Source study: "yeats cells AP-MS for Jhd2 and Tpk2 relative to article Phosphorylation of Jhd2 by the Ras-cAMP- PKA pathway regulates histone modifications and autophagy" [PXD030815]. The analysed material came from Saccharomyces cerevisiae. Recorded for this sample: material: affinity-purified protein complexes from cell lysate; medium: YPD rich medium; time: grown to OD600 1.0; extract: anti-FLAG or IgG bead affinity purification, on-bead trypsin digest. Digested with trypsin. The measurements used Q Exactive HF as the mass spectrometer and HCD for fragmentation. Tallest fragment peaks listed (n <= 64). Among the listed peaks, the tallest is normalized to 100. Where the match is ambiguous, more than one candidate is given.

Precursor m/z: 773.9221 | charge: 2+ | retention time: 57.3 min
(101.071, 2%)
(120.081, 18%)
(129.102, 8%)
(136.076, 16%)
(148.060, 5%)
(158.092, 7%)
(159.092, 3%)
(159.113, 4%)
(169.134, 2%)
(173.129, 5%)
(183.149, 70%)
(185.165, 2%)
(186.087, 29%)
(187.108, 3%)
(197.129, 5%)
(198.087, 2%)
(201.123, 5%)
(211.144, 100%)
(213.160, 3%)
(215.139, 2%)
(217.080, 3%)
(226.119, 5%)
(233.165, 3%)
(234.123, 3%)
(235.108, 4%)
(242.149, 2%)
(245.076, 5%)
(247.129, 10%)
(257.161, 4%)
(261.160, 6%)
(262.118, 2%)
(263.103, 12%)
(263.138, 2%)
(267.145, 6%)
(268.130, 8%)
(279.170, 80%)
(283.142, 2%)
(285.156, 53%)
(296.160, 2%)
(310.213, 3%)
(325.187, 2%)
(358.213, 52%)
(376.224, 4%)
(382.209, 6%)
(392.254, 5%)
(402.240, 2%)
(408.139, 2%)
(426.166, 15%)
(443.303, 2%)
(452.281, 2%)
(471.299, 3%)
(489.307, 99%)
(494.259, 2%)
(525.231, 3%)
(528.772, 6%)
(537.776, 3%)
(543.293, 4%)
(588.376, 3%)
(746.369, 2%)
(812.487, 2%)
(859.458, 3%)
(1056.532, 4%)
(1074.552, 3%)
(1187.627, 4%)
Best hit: DEYKPILQSLIVE
Assignment confidence: highly likely
Modified residues: none
Chemical formula: C71H115N15O23
Calculated monoisotopic mass: 1545.8290 Da
Explained intensity: 10%
Cleavages seen: 9 of 12
Source protein: V-type proton ATPase subunit E (VMA4, P22203)
Protein positions: 115-127
Taxon: Saccharomyces cerevisiae
Order taken from the database: D1-E2, K4-I6
Matched peaks: 101.071 is immonium Q; 136.076 is immonium Y; 148.060 is y1; 217.080 is a2; 245.076 is b2; 247.129 is y2; 408.139 is b3; 494.259 is b8(2+); 528.772 is b9-H2O(2+); 537.776 is b9(2+); 746.369 is b6; 859.458 is b7; 1056.532 is b9-H2O; 1074.552 is b9; 1187.627 is b10